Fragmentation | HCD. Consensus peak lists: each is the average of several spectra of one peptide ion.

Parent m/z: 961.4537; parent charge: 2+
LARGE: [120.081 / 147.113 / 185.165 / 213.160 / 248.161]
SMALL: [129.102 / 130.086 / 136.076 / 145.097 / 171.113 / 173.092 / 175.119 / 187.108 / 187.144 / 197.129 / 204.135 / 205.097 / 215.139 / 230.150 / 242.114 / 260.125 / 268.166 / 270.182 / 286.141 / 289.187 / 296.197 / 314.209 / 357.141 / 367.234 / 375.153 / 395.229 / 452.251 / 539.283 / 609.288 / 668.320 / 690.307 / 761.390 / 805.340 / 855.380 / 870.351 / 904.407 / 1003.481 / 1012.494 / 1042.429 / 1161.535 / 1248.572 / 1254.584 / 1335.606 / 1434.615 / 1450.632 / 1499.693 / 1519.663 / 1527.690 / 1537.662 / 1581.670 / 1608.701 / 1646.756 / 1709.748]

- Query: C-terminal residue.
  K = lysine.

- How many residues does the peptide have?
  Length: 19 residues.

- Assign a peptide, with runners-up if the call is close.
  VITASDSSGTVVDESGFTK with a sodium ion in place of a proton (+21.982 Da) (unlocalised) - confident, 99%

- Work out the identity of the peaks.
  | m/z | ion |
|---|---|
| 147.11 | y1 |
| 248.16 | y2 |
| 395.23 | y3 |
| 452.25 | y4 |
| 539.28 | y5 |
| 668.32 | y6 |
| 805.34 | y7 |
| 904.41 | y8 |
| 1003.48 | y9 |
| 1161.54 | y11 |
| 1248.57 | y12 |
| 1335.61 | y13 |
| 1450.63 | y14 |
| 1537.66 | y15 |
| 1608.70 | y16 |
| 1709.75 | y17 |
| 855.38 | y17++ |
| 213.16 | b2 |
| 314.21 | b3 |
| 1254.58 | b13 |
| 1527.69 | b16 |
| 129.10 | y1-H2O |
| 130.09 | y1-NH3 |
| 230.15 | y2-H2O |
| 1519.66 | y15-H2O |
| 296.20 | b3-H2O |
| 367.23 | b4-H2O |
| 185.17 | a2 |
| 1499.69 | a16 |
| 145.10 | internal-TA-CO |
| 173.09 | internal-TA |
| 187.14 | internal-IT-CO |
| 197.13 | internal-IT-H2O |
| 205.10 | internal-GF |
| 215.14 | internal-IT |
| 242.11 | internal-TAS-H2O |
| 260.13 | internal-TAS |
| 375.15 | internal-TASD |
| 120.08 | immonium F |

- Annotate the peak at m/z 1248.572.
  m/z 1248.572: y12, the last 12 residues (SGTVVDESGFTK), charge 1+.

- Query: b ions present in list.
  b2, b3, b13 and b16.

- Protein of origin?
  NADP-specific glutamate dehydrogenase (gdhA, P00370), residues 258 to 276.